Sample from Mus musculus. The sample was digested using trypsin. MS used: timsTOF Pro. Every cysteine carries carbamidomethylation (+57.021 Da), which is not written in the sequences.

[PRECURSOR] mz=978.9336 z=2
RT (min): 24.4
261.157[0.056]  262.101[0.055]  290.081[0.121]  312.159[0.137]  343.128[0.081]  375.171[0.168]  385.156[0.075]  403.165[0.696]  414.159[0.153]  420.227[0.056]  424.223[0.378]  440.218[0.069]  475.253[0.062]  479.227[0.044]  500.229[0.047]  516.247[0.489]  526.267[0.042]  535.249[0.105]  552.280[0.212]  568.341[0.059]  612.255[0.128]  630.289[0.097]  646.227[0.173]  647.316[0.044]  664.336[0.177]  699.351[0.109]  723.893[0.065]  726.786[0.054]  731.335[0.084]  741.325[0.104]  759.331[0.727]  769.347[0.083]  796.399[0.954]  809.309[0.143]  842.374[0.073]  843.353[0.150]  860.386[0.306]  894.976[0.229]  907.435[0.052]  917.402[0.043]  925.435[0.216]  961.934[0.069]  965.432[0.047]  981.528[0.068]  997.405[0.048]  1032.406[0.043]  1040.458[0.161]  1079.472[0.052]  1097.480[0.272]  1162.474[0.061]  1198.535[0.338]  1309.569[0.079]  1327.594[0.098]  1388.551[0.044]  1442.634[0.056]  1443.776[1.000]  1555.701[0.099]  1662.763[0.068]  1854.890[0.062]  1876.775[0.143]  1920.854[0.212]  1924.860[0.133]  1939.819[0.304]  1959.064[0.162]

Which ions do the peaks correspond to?
261.157	y(2) +KN
424.223	y(3) +Y
552.280	y(4) +Q
699.351	y(5) +F
796.399	y(6) +P
925.435	y(7) +E
1040.458	y(8) +D
1097.480	y(9) +G
1198.535	y(10) +T
1327.594	y(11) +E
290.081	b(2) +(fo)-TC
403.165	b(3) +L
516.247	b(4) +L
630.289	b(5) +N
759.331	b(6) +E
860.386	b(7) +T
917.402	b(8) +G
535.249	y(4)-NH3
907.435	y(7)-H2O
1079.472	y(9)-H2O
1309.569	y(11)-H2O
769.347	y(13)-NH3^2
385.156	b(3)-H2O
741.325	b(6)-H2O
842.374	b(7)-H2O
843.353	b(7)-NH3
1388.551	b(12)-NH3
375.171	a(3)
731.335	a(6)
420.227	internal-QYK

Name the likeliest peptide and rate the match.
- (fo)-TCLLNETGDEPFQYKN, probability 0.90

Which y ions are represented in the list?
y2, y3, y4, y5, y6, y7, y8, y9, y10 and y11.

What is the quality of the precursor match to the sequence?
Calculation gives m/z 978.9358, hence an error of -2.3 ppm.